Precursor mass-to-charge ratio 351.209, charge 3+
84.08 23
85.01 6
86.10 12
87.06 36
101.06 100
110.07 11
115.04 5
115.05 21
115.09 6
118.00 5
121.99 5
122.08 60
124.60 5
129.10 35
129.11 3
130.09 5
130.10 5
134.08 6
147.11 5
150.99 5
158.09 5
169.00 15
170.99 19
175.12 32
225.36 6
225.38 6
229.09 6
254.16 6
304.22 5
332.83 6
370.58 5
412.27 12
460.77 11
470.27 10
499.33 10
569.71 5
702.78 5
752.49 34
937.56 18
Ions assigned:
mz,ion
175.12,y1 +R
499.33,y4 +PVK
752.49,y6 +PR
412.27,y7²⁺ +A
937.56,y8 +N
115.05,b2 +GG
229.09,b3 +N
158.09,y1-NH3
460.77,y8-NH3²⁺
87.06,a2
84.08,imm(K-NH3)
129.11,imm(R)
Leading candidate: GGNAPRPVKR
Est. probability: 99%
Could also be: n/a
Elemental formula: C44H78N18O12 | Monoisotopic mass: 1050.6047 Da | Source protein: RNA annealing protein YRA1 (YRA1, Q12159) | Species: Saccharomyces cerevisiae | Neutral mass: 1050.605 Da | Order not shown by the fragments: P5-R6, P7-K9

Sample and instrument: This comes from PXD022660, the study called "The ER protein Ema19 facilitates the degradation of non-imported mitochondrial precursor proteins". The study's record names Chlamydomonas reinhardtii and Saccharomyces cerevisiae. Experimental condition: material: cell lysate; medium: full medium with 2% glucose; extract: GFP-Trap co-immunoprecipitation, on-bead tryptic digest. The protein sample was treated with trypsin for digestion. Instrument = Q Exactive HF. Fragments with a clear isotope pattern were recalculated as singly charged ions.